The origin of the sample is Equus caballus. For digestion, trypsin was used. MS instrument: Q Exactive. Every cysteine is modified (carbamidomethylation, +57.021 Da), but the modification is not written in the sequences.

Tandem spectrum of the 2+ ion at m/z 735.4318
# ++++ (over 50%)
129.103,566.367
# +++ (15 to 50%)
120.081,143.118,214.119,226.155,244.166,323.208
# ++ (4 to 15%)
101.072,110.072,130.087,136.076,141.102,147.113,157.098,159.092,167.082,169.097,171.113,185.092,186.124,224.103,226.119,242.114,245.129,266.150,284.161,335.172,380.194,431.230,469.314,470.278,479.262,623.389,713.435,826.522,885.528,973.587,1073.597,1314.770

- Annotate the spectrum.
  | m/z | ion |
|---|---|
| 147.11 | y1 |
| 244.17 | y2 |
| 469.31 | y4 |
| 566.37 | y5 |
| 713.44 | y6 |
| 826.52 | y7 |
| 973.59 | y8 |
| 157.10 | b2 |
| 214.12 | b3 |
| 130.09 | y1-NH3 |
| 226.16 | y2-H2O |
| 380.19 | b5-H2O |
| 479.26 | b6-H2O |
| 129.10 | a2 |
| 186.12 | a3 |
| 167.08 | int(PS-H2O) |
| 185.09 | int(PS) |
| 224.10 | int(GPS-H2O) |
| 242.11 | int(GPS) |
| 245.13 | int(FP) |
| 266.15 | int(PSV-H2O) |
| 284.16 | int(PSV) |
| 323.21 | int(PPK) |
| 431.23 | int(PSVF) |
| 470.28 | int(FPPK) |
| 120.08 | Imm-F |

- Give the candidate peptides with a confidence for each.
  GVGPSVFIFPPKPK, very high, 99%

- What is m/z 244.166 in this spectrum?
  The peak at m/z 244.166 is assigned to y2, which represents the last 2 residues (PK), charge 1+.

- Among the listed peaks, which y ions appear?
  y1, y2, y4, y5, y6, y7 and y8.

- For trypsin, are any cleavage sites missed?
  No, none.

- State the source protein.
  Immunoglobulin heavy constant mu (IGHM, A0A5F5PLA4), residues 242 to 255.